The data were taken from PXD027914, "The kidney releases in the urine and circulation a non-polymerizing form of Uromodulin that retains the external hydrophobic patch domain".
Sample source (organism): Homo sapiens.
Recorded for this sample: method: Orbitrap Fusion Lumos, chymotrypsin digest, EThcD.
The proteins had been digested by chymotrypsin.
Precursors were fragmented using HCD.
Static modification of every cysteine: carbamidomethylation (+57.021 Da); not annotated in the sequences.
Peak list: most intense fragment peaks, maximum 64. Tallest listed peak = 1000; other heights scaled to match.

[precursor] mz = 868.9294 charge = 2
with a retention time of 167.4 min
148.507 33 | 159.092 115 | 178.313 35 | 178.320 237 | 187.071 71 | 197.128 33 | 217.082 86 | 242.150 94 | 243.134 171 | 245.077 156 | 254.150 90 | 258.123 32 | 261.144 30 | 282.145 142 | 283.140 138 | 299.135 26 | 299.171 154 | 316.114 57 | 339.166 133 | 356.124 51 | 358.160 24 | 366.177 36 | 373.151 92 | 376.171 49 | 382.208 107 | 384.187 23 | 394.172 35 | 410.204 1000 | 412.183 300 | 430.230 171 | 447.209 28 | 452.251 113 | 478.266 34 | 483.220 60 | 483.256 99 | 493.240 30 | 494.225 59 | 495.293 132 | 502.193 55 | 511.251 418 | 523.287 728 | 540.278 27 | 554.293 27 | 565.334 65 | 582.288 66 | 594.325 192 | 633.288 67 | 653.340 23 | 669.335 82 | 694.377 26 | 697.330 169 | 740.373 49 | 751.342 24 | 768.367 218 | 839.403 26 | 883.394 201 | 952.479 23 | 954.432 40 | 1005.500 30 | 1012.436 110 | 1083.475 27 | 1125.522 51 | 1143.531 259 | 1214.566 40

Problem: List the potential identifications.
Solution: (pyro)-QGLQLAPGQEVWADEL [secure]

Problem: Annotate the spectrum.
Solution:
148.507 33 ? | 159.092 115 W immonium | 178.313 35 ? | 178.320 237 ? | 187.071 71 int AD | 197.128 33 ? | 217.082 86 int DE-CO | 242.150 94 int LQ | 243.134 171 y2-H2O | 245.077 156 int DE | 254.150 90 a3 | 258.123 32 int WA | 261.144 30 y2 | 282.145 142 b3 | 283.140 138 int PGQ | 299.135 26 ? | 299.171 154 int GLQ | 316.114 57 int ADE | 339.166 133 ? | 356.124 51 ? | 358.160 24 y3-H2O | 366.177 36 ? | 373.151 92 int WAD | 376.171 49 y3 | 382.208 107 a4 | 384.187 23 ? | 394.172 35 ? | 410.204 1000 b4 | 412.183 300 int PGQE | 430.230 171 ? | 447.209 28 y4 | 452.251 113 ? | 478.266 34 ? | 483.220 60 ? | 483.256 99 ? | 493.240 30 ? | 494.225 59 ? | 495.293 132 a5 | 502.193 55 int WADE | 511.251 418 int PGQEV | 523.287 728 b5 | 540.278 27 ? | 554.293 27 ? | 565.334 65 ? | 582.288 66 ? | 594.325 192 b6 | 633.288 67 y5 | 653.340 23 ? | 669.335 82 ? | 694.377 26 ? | 697.330 169 int PGQEVW | 740.373 49 ? | 751.342 24 ? | 768.367 218 ? | 839.403 26 ? | 883.394 201 ? | 952.479 23 ? | 954.432 40 ? | 1005.500 30 b10 | 1012.436 110 ? | 1083.475 27 ? | 1125.522 51 y10-H2O | 1143.531 259 y10 | 1214.566 40 y11

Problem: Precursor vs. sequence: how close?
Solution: The deviation from the calculated m/z of 868.9281 is +1.5 ppm.

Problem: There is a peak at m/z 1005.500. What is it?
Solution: The annotation at m/z 1005.500 is b10, which stands for the first 10 residues (QGLQLAPGQE), charge 1+.